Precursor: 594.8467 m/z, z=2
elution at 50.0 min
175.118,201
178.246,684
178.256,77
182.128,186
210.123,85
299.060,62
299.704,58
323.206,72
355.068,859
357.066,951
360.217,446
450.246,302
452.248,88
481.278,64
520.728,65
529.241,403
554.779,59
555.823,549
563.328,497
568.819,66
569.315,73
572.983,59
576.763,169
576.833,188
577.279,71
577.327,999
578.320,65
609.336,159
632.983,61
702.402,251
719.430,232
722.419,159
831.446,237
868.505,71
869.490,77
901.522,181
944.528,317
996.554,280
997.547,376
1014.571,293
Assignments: 175.118 [y1+ +R], 450.246 [y3+ +FQ], 563.328 [y4+ +L], 719.430 [y5+ +R], 360.217 [y5++], 481.278 [y7++ +LE], 1014.571 [b8+], 702.402 [y5-NH3+], 831.446 [y6-NH3+], 944.528 [y7-NH3+], 210.123 [b2-H2O+], 323.206 [b3-H2O+], 452.248 [b4-H2O+], 609.336 [b5-NH3+], 722.419 [b6-NH3+], 868.505 [b7-H2O+], 869.490 [b7-NH3+], 996.554 [b8-H2O+], 997.547 [b8-NH3+]
Match: QVLERLFQR (99%)
Modifications: none
Molecular formula: C53H89N17O14
Error: +1.1 ppm
Explained intensity: 42%
Cleavages seen: 5 of 8
Source protein: BTB/POZ domain-containing protein KCTD15 (KCTD15, Q96SI1)
Protein's organism: Homo sapiens
Precursor neutral mass: 1187.679 Da
Residues whose order the peaks leave open: Q1-V2, L3-E4, F7-Q8

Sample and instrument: organism=Homo sapiens. The sample: material: CD34-enriched hematopoietic progenitor cells from mobilized blood; clinical group: benign (no hematological malignancy); extract: HLA class I peptides (W6/32 immunoaffinity); method: nano-LC-MS/MS, Orbitrap Fusion Lumos, CID, positive. These peptides were analyzed without prior protease digestion. How were the ions fragmented? By CID.